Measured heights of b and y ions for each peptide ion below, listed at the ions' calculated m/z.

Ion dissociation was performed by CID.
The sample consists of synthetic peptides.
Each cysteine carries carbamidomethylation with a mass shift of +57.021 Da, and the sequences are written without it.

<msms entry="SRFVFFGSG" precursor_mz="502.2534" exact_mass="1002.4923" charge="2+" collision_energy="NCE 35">
<mz_values>163.071 220.093 244.140 367.161 391.209 392.711 421.221 458.737 464.737 490.277 514.230 613.298 637.346 760.366 784.414 841.436</mz_values>
<intensity_values>40 110 30 210 50 40 100 170 999 450 200 30 370 80 380 200</intensity_values>
<label>"y2" "y3" "b2" "y4" "b3" "b6++" "b7++" "y8++" "b8++" "b4" "y5" "y6" "b5" "y7" "b6" "b7"</label>
</msms>

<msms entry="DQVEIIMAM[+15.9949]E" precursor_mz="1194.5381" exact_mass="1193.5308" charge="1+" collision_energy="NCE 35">
<mz_values>472.204 497.173 585.288 610.258 698.372 723.342 829.412 852.384 900.450 951.453 1047.485 1079.511</mz_values>
<intensity_values>40 50 160 180 390 70 380 60 849 40 999 40</intensity_values>
<label>"b4" "y4" "b5" "y5" "b6" "y6" "b7" "y7" "b8" "y8" "b9" "y9"</label>
</msms>

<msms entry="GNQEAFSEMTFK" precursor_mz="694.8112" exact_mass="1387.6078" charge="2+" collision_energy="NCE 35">
<mz_values>294.181 300.130 395.229 429.173 500.210 526.269 609.279 647.278 655.312 666.300 734.310 742.344 863.353 889.412 960.450 994.393 1089.492 1095.441 1217.551 1242.510</mz_values>
<intensity_values>180 80 330 200 220 300 589 350 270 80 100 939 100 999 889 190 440 200 40 140</intensity_values>
<label>"y2" "b3" "y3" "b4" "b5" "y4" "y10++" "b6" "y5" "y11++" "b7" "y6" "b8" "y7" "y8" "b9" "y9" "b10" "y10" "b11"</label>
</msms>

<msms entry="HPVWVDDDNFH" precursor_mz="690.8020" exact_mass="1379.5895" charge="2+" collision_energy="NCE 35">
<mz_values>235.119 303.145 324.125 334.187 367.685 417.188 431.172 482.712 520.267 524.212 532.215 539.733 573.746 613.267 619.335 622.273 647.242 734.362 762.269 849.389 861.337 964.416 1047.417 1078.459 1146.485 1225.527 1243.538</mz_values>
<intensity_values>360 70 10 30 10 110 20 20 40 30 210 20 40 100 60 999 370 130 140 110 130 90 519 50 749 460 160</intensity_values>
<label>"b2" "y2" "y5++" "b3" "b6++" "y3" "y7++" "b8++" "b4" "y8++" "y4" "b9++" "y9++" "b10++" "b5" "y10++" "y5" "b6" "y6" "b7" "y7" "b8" "y8" "b9" "y9" "b10" "y10"</label>
</msms>

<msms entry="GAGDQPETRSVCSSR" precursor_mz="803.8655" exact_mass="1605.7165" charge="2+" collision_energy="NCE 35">
<mz_values>476.735 509.214 541.256 589.783 608.282 653.812 655.268 695.314 739.836 912.417 952.463 1098.517 1432.612</mz_values>
<intensity_values>80 20 20 50 30 999 30 50 30 20 40 10 20</intensity_values>
<label>"y8++" "y4" "y9++" "y10++" "y5" "y11++" "b7" "y6" "y13++" "b9" "y8" "b11" "b14"</label>
</msms>

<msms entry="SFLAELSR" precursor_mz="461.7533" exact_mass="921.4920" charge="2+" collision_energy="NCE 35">
<mz_values>175.119 235.108 262.151 344.703 348.192 375.235 418.237 419.229 504.278 548.271 575.315 661.356 688.399 748.388</mz_values>
<intensity_values>40 519 120 130 370 140 30 200 320 80 719 80 999 50</intensity_values>
<label>"y1" "b2" "y2" "y6++" "b3" "y3" "y7++" "b4" "y4" "b5" "y5" "b6" "y6" "b7"</label>
</msms>

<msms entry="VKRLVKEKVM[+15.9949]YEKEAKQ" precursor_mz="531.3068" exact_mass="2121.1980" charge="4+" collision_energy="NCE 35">
<mz_values>285.192 346.208 362.763 427.285 466.903 475.251 491.332 497.356 507.294 509.601 540.866 549.992 571.282 593.006 596.424 603.346 614.384 616.685 632.352 635.329 659.384 675.050 695.916 699.850 724.519 732.389 760.437 763.898 824.484 853.562 889.006 924.524</mz_values>
<intensity_values>20 20 50 20 20 30 40 30 60 30 20 30 20 80 50 60 20 20 30 30 999 70 20 40 40 10 50 10 10 10 30 80</intensity_values>
<label>"b7+++" "y3" "b6++" "b7++" "y11+++" "y4" "b8++" "b4" "b12+++" "y12+++" "b9++" "b13+++" "y9++" "b14+++" "b5" "y5" "b10++" "b15+++" "y15+++" "y10++" "b16+++" "y16+++" "b11++" "y11++" "b6" "y6" "b12++" "y12++" "b13++" "b7" "b14++" "b15++"</label>
</msms>

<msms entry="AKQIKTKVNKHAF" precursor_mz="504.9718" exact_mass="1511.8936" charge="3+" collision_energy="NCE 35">
<mz_values>166.086 200.139 237.123 328.198 358.198 374.182 399.763 422.245 441.282 449.298 472.769 536.817 569.377 570.367 593.359 616.320 638.896 657.388 670.425 674.415 715.389 721.436 798.520 843.484 944.531</mz_values>
<intensity_values>40 110 60 60 30 120 90 50 80 30 120 130 40 160 300 80 120 999 10 230 70 20 10 20 20</intensity_values>
<label>"y1" "b2" "y2" "b3" "y6++" "y3" "b7++" "y7++" "b4" "b8++" "y8++" "y9++" "b5" "b10++" "y10++" "y5" "b11++" "y11++" "b6" "b12++" "y6" "y12++" "b7" "y7" "y8"</label>
</msms>

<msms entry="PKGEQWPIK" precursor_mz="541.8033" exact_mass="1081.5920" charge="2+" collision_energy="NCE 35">
<mz_values>226.155 260.197 283.176 357.250 412.219 468.751 493.277 671.388 726.357 800.430 823.410 857.452 936.494 985.547</mz_values>
<intensity_values>170 20 20 180 90 20 400 110 180 40 30 999 190 50</intensity_values>
<label>"b2" "y2" "b3" "y3" "b4" "b8++" "y8++" "y5" "b6" "y6" "b7" "y7" "b8" "y8"</label>
</msms>

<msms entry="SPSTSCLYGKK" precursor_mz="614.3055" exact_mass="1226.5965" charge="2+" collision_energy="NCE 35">
<mz_values>185.092 272.124 275.208 304.692 332.229 373.172 384.707 428.223 460.204 478.747 495.293 522.263 541.253 570.790 608.377 733.319 768.407 855.439 896.382 953.403 956.487 1043.519 1081.498</mz_values>
<intensity_values>80 50 30 20 160 40 10 80 40 110 350 669 70 999 80 70 280 649 150 80 559 529 230</intensity_values>
<label>"b2" "b3" "y2" "y5++" "y3" "b4" "y6++" "y7++" "b5" "y8++" "y4" "y9++" "b10++" "y10++" "y5" "b7" "y6" "y7" "b8" "b9" "y8" "y9" "b10"</label>
</msms>

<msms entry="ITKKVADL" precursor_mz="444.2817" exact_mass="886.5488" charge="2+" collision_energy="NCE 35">
<mz_values>132.102 215.139 247.129 318.166 321.221 337.216 343.234 378.734 387.740 417.234 471.329 545.329 570.397 641.434 673.424 756.461 774.472</mz_values>
<intensity_values>20 150 80 30 10 120 20 559 999 50 30 140 60 110 569 90 240</intensity_values>
<label>"y1" "b2" "y2" "y3" "b6++" "y6++" "b3" "b7++" "y7++" "y4" "b4" "y5" "b5" "b6" "y6" "b7" "y7"</label>
</msms>